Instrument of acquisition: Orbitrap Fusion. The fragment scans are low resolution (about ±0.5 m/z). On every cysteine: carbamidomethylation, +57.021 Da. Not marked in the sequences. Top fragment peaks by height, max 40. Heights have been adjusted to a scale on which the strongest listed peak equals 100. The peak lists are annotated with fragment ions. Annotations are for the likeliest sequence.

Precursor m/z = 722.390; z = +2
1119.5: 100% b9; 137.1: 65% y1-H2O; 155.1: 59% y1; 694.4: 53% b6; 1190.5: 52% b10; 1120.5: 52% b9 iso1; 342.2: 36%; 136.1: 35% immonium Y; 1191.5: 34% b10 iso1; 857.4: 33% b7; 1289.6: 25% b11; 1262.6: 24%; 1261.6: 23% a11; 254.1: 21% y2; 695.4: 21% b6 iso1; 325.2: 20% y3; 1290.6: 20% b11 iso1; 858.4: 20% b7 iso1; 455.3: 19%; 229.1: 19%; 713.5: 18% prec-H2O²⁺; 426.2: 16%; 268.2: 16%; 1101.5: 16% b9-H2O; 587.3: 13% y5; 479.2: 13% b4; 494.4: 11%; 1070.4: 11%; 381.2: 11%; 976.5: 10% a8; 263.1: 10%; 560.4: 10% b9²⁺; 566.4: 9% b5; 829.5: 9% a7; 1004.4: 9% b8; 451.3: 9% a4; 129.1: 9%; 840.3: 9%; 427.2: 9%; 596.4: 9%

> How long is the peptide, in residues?
12 amino acid residues.

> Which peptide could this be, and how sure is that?
1. R[Label:13C(6)15N(4)]AQLSQYFDAVK[Label:13C(6)15N(2)]: 99%